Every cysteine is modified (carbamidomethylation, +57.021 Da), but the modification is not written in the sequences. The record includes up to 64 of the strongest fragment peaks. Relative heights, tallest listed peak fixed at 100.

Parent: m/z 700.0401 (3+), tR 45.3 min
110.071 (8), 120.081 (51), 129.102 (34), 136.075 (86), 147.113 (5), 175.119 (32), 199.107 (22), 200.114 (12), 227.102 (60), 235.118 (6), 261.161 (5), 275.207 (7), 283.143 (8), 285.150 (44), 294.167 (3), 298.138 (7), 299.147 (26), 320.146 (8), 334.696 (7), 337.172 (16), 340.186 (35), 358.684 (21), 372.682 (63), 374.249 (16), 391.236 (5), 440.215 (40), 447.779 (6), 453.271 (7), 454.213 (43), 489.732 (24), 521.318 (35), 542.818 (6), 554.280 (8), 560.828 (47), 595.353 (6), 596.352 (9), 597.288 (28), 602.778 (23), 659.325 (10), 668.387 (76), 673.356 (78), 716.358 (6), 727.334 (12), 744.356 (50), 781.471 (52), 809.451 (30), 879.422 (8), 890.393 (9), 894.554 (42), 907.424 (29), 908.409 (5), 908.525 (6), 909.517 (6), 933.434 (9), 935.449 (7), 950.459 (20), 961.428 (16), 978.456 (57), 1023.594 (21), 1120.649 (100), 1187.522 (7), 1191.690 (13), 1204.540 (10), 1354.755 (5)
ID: (+43.01)-RHPYFYAPELLFFAKR - 99%
Modifications: carbamylation on the N-terminus; Monoisotopic mass: 2097.0949 Da; Mass error: +1.7 ppm; Bonds covered: 13 of 15; Protein: Albumin (ALB, P02768); Protein positions: 169-184; Species: Homo sapiens; Precursor neutral mass: 2097.098 Da; Order taken from the database: P3-Y4, A14-K15
Assigned peaks: 110.071 [imm(H)], 120.081 [imm(F)], 136.075 [imm(Y)], 175.119 [y1], 199.107 [internal PE-CO], 200.114 [b1], 227.102 [internal PE], 235.118 [internal HP], 261.161 [y4^2], 298.138 [internal APE], 299.147 [b4^2], 320.146 [b2-NH3], 334.696 [y5^2], 337.172 [b2], 340.186 [internal PEL], 372.682 [b5^2], 374.249 [y3], 391.236 [y6^2], 447.779 [y7^2], 453.271 [internal PELL], 454.213 [b6^2], 489.732 [b7^2], 521.318 [y4], 560.828 [y9^2], 596.352 [y10^2], 597.288 [b4], 602.778 [b9^2], 659.325 [b10^2], 668.387 [y5], 716.358 [a5], 727.334 [b5-NH3], 744.356 [b5], 781.471 [y6], 879.422 [a6], 890.393 [b6-NH3], 894.554 [y7], 907.424 [b6], 950.459 [a7], 961.428 [b7-NH3], 978.456 [b7], 1023.594 [y8], 1120.649 [y9], 1187.522 [b9-NH3], 1191.690 [y10], 1204.540 [b9], 1354.755 [y11]

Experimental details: Sample from Homo sapiens. Experimental condition: material: urine; clinical group: healthy; extract: protein fraction (ultrafiltration retentate, digested); fraction: fraction 7-9; method: LC-MS/MS, Q Exactive. The fragments were produced by HCD.